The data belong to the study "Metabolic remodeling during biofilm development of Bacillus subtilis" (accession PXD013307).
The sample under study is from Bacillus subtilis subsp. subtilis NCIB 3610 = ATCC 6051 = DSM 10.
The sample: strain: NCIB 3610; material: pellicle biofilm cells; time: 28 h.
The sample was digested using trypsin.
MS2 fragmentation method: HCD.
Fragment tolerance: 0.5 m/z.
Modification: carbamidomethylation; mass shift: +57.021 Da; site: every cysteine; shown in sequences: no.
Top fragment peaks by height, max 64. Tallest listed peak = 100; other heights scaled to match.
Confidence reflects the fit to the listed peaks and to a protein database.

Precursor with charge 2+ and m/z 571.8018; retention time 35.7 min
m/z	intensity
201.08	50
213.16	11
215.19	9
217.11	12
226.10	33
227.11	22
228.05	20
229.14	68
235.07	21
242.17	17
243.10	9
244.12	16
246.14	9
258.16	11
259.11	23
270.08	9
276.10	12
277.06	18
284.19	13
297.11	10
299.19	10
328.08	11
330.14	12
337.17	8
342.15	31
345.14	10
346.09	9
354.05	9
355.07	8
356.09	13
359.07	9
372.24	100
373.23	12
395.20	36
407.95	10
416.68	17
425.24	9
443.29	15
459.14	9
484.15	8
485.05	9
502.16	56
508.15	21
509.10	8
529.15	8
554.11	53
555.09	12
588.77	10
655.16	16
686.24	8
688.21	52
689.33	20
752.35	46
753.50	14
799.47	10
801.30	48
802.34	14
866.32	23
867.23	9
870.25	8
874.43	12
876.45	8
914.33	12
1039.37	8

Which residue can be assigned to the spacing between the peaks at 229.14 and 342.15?
Delta = 113.01; match: leucine or isoleucine (L/I) (residue mass 113.08).

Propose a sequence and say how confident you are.
DLILGEPEEK, high, 98%

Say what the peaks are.
229.14  b2
502.16  y4
688.21  y6
201.08  a2
801.30  y7
342.15  b3
689.33  y6 isotope
802.34  y7 isotope
276.10  y2
914.33  y8
484.15  y4-H2O

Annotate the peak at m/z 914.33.
m/z 914.33 is assigned as y8, that is, the last 8 residues (ILGEPEEK), charge 1+.

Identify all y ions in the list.
y2, y4, y6, y7 and y8.

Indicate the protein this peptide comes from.
Magnesium transporter MgtE (mgtE, O34442), residues 190 to 199.